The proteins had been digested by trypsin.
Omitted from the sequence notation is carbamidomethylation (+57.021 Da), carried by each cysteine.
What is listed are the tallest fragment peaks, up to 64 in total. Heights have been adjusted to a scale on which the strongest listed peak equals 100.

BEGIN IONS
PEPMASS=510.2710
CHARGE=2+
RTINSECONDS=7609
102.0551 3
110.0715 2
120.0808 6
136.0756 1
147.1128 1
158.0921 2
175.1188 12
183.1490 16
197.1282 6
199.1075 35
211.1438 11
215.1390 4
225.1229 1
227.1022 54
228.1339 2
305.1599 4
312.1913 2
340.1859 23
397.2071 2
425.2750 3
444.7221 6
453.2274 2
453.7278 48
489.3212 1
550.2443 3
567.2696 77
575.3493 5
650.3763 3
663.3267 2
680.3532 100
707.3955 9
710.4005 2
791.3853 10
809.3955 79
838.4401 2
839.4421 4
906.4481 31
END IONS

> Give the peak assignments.
175.1188 → y1 +R
453.2274 → y3 +MF
567.2696 → y5 +GG
680.3532 → y6 +L
809.3955 → y7 +E
906.4481 → y8 +P
453.7278 → y8^2+
211.1438 → b2 +LP
340.1859 → b3 +E
158.0921 → y1-NH3
305.1599 → y2-NH3
550.2443 → y5-NH3
663.3267 → y6-NH3
791.3853 → y7-H2O
444.7221 → y8-H2O^2+
183.1490 → a2
312.1913 → a3
199.1075 → int(PE-CO)
227.1022 → int(PE)
228.1339 → int(LGG)
397.2071 → int(PELG)
102.0551 → E immonium
120.0808 → F immonium

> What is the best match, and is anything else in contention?
LPELGGMFR - confident, 99%

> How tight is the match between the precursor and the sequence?
Calculated m/z 510.2708 implies an error of +0.5 ppm.